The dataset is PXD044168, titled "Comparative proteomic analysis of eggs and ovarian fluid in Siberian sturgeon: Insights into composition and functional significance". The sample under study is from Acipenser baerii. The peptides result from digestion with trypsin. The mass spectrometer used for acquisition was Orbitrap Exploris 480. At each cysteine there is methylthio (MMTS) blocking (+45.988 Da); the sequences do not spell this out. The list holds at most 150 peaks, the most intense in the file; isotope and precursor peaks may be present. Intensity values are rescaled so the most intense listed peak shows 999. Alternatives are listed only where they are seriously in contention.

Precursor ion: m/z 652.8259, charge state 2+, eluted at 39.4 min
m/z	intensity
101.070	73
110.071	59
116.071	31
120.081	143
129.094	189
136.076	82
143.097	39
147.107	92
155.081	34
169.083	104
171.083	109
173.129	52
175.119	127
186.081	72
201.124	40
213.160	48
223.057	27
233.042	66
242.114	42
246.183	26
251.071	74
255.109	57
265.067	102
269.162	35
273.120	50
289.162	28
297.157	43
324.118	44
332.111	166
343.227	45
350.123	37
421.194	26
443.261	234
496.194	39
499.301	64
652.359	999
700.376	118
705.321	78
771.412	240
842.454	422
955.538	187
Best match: CTVIAASNPIGGR [secure, 99%]
PTMs: only the fixed ones
Monoisotopic mass: 1303.6377 Da
Share of listed intensity explained: 38%
Bonds covered: 7 of 12
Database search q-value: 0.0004
Neutral mass: 1303.637 Da
Residues the ladder does not order: C1-V3, S7-N8, P9-I10
Peak labels:
y1+ 175.119
y3+ 289.162
y5+ 499.301
y7+ 700.376
y8+ 771.412
y9+ 842.454
y10+ 955.538
b3+ 350.123
b2-H2O+ 233.042
b3-H2O+ 332.111
a2+ 223.057
int TV-CO 173.129
int TV 201.124
int VI 213.160
int ASN-H2O 255.109
int ASN 273.120